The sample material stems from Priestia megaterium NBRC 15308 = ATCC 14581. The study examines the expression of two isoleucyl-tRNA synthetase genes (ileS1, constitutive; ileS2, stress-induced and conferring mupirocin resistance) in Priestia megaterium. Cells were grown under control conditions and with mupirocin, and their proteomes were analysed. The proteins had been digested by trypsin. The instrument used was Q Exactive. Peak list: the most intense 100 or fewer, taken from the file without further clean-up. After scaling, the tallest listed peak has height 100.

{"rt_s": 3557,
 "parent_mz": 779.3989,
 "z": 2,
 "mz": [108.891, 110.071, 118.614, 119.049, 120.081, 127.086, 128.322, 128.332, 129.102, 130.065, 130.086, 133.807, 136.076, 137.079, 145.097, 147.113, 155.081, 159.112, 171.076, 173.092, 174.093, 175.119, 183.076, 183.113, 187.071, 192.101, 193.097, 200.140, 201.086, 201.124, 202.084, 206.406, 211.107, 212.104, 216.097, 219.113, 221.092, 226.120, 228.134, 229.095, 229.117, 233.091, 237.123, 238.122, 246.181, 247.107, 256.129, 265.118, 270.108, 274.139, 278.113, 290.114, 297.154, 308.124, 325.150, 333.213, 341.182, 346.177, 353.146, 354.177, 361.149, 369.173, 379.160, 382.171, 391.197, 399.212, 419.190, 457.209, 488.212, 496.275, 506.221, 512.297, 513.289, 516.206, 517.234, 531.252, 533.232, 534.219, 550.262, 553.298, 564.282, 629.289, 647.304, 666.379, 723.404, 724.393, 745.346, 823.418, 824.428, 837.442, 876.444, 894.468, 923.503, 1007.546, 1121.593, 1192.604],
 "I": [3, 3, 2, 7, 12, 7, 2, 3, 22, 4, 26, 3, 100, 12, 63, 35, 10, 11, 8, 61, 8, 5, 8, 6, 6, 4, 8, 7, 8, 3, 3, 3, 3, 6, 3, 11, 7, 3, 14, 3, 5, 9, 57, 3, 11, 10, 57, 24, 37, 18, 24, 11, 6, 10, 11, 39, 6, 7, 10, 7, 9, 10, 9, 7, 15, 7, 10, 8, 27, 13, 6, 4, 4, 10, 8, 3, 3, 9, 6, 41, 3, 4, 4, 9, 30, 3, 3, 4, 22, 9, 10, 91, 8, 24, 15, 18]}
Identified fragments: imm Y 136.08; y9 894.47; a2 145.10; b2 173.09; b3-H2O 256.13; internal TY-CO 237.12; y5 553.30; y3 333.21; y1 147.11; y7 723.40; y1-NH3 130.09; internal TY 265.12; y10 1007.55; internal YN 278.11; y1-H2O 129.10; b3 274.14; y11 1121.59; internal YNL 391.20; internal NL 228.13; y4 496.28; imm Y isotope 137.08; y2 246.18; internal GYS-H2O 290.11; internal GYS 308.12; internal TY-H2O 247.11; b4-H2O 419.19; b2-H2O 155.08; internal TYN 379.16; internal TYN-H2O 361.15; y8 837.44; b5-NH3 534.22; y6 666.38; b2 isotope 174.09; internal GY-CO 193.10; internal NL-CO 200.14; internal GY 221.09; b6-NH3 647.30; b5-H2O 533.23; internal GNG 229.10
First choice: TATYNLGNGLGYSVK
Posterior probability: 99%
Calculated mass: 1556.7835 Da | Precursor mass error: -0.1 ppm | Matched intensity: 69% | Bonds covered: 13 of 14 | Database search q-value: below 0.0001 | Taxon: Priestia megaterium | Neutral mass: 1556.783 Da